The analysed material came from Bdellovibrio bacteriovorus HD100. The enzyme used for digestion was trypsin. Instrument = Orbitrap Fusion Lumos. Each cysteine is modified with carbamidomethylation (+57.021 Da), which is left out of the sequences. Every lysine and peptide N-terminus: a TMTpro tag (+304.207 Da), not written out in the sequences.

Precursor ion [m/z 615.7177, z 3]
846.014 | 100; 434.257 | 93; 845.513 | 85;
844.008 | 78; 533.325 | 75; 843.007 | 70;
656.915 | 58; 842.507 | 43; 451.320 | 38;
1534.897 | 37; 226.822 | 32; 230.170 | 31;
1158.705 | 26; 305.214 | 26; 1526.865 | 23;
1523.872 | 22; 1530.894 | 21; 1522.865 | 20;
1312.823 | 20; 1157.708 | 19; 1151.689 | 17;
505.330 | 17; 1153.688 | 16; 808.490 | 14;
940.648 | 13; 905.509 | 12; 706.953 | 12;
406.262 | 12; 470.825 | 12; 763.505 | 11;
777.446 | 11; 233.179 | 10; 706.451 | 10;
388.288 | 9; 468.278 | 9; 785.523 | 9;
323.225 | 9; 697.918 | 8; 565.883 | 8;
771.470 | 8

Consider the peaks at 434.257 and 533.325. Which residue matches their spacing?
Spacing 99.068 -> valine (V), residue mass 99.068.

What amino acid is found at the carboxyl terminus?
K (lysine).

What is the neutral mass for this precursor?
1844.131 Da, found by subtracting 1.00728 from the m/z and multiplying the difference by 3.

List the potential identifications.
EVPFQGKK
Chance of being right: 0.99

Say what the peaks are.
305.214 is intact tag | 406.262 is a1+ | 434.257 is b1+ | 451.320 is y1+ | 470.825 is y3++ | 505.330 is a2+ | 533.325 is b2+ | 656.915 is y6++ | 697.918 is b7++ | 706.451 is y7++ | 706.953 is y7++ iso1 | 777.446 is b4+ | 905.509 is b5+ | 940.648 is y3+ | 1312.823 is y6+

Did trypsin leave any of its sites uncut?
Yes, 1: after K7.

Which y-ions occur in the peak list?
y1, y3, y6 and y7.

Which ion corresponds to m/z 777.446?
Ion b4+ is the peak at m/z 777.446: the first 4 residues (EVPF), charge 1+.

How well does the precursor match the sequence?
Expected m/z 615.7187; deviation -1.6 ppm.